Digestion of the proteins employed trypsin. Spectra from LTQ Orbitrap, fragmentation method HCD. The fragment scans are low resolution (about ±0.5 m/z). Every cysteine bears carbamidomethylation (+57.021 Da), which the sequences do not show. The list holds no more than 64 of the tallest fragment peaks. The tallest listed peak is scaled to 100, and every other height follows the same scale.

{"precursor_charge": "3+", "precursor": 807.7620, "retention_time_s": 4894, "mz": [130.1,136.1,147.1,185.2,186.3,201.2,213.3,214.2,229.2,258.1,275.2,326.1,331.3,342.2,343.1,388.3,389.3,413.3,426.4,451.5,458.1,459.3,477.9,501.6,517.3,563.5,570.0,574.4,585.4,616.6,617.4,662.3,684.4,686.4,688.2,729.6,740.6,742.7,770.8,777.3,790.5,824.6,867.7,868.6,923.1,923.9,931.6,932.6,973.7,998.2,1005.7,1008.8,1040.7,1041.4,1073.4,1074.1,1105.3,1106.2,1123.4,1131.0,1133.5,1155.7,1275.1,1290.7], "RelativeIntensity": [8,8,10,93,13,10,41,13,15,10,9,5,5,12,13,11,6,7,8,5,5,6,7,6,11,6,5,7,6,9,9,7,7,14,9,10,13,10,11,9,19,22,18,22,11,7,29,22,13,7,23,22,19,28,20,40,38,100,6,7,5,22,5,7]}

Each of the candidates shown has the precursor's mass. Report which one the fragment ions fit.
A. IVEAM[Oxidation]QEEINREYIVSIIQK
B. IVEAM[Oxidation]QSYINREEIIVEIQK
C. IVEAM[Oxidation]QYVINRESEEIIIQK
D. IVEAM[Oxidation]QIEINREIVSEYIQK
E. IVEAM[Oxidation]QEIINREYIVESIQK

Choice B (IVEAM[Oxidation]QSYINREEIIVEIQK). Compare the matched b and y ions: 14 for A, 17 for B, 13 for C, 12 for D and 13 for E.

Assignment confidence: 0.99
Peak assignments:
| m/z | ion |
|---|---|
| 147.1 | y1 +K |
| 275.2 | y2 +Q |
| 388.3 | y3 +I |
| 517.3 | y4 +E |
| 616.6 | y5 +V |
| 729.6 | y6 +I |
| 742.7 | y12++ |
| 867.7 | y14++ +SY |
| 931.6 | y15++ +Q |
| 1040.7 | y17++ +AM[Oxidation] |
| 1105.3 | y18++ +E |
| 213.3 | b2 +IV |
| 342.2 | b3 +E |
| 413.3 | b4 +A |
| 688.2 | b6 +M[Oxidation]Q |
| 790.5 | b13++ |
| 1074.1 | b18++ |
| 130.1 | y1-NH3 |
| 258.1 | y2-NH3 |
| 574.4 | b10-H2O++ |
| 185.2 | a2 |
| 136.1 | imm(Y) |